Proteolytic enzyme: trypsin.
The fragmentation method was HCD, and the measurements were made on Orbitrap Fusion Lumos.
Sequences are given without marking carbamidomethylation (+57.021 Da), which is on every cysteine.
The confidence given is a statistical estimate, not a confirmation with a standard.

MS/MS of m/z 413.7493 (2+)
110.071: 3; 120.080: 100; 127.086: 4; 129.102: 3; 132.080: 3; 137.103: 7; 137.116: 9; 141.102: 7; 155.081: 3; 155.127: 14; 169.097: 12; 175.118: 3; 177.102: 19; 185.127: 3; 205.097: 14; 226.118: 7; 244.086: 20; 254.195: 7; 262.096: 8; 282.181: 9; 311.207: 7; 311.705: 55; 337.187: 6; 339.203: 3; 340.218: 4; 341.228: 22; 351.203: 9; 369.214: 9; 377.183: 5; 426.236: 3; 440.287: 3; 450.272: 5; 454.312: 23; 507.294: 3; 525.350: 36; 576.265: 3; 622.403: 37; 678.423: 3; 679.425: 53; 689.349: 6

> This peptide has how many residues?
The peptide has 8 residues.

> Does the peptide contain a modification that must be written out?
Yes, list a heavy SILAC label on K8.

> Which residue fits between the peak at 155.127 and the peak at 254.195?
The gap equals 99.068 and corresponds to valine (V), which has a residue mass of 99.068.

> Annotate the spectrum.
155.127: y1 +K(+8)
254.195: y2 +V
341.228: y3 +S
454.312: y4 +L
525.350: y5 +A
622.403: y6 +P
311.705: y6(2+)
679.425: y7 +G
340.218: y7(2+)
205.097: b2 +FG
137.116: y1-18
177.102: a2
127.086: internal GP-28
141.102: internal PA-28
155.081: internal GP
169.097: internal PA
185.127: internal AL
226.118: internal GPA
282.181: internal PAL
339.203: internal GPAL
369.214: internal PALS
120.080: Imm-F

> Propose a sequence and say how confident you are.
* FGPALSVK(+8) [0.99]